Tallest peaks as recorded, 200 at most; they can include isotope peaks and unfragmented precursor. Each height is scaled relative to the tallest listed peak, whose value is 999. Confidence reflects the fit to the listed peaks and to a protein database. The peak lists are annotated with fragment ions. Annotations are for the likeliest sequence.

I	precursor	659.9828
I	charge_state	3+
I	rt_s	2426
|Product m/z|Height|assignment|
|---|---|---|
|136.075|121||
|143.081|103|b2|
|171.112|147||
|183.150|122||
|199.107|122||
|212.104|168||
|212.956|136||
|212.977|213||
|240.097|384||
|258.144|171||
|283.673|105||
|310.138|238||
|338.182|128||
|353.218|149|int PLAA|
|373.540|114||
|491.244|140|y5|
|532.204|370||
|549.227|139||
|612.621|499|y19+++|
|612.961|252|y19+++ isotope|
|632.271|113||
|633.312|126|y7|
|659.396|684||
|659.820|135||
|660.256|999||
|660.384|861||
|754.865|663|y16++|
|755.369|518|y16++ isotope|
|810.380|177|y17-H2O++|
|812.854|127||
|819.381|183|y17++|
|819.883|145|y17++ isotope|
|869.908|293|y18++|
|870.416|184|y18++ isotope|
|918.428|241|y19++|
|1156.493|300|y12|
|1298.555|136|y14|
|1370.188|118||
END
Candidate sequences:
1) AAPTEPLAAPDSTTAAGEASK, carrying a sodium ion in place of a proton (+21.982 Da) at an undetermined site, probability 0.40
2) another sequence or form, probability 0.60

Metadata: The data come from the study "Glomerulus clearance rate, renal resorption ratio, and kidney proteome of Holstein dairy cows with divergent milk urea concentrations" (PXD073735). Organism of origin: Bos taurus. Conditions of this sample: strain: German Holstein; material: kidney cortex and medulla; medium: total mixed ration, 15% crude protein. Proteins were digested with trypsin. Tandem mass spectra were obtained on Q Exactive HF.